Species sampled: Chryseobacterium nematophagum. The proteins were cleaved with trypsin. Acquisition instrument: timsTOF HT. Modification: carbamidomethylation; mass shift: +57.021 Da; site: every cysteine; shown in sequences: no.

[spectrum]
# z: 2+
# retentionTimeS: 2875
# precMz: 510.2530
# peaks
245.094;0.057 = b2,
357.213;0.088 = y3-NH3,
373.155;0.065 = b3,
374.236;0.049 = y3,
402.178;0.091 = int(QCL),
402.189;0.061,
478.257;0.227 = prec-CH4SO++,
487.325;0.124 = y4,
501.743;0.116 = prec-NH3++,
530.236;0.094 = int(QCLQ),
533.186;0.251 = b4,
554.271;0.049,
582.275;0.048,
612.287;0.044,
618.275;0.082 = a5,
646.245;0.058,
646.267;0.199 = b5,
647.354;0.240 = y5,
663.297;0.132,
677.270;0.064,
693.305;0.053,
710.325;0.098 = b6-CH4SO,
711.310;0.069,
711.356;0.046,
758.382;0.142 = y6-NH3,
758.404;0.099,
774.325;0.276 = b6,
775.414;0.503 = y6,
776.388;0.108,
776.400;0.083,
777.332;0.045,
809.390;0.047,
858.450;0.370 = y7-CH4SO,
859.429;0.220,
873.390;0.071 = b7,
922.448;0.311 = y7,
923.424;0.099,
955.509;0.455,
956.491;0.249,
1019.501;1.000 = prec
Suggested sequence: PM(+15.99)QCLQVK
Confidence: secure
Modified residues: oxidation on M2 | Formula: C42H74N12O13S2 | Theoretical neutral mass: 1018.4940 Da | Bonds covered: 7 of 7 | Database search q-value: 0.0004 | Observed mass: 1018.491 Da | Cleavage: one end was not made by the enzyme | Order not fixed by the main ion series: none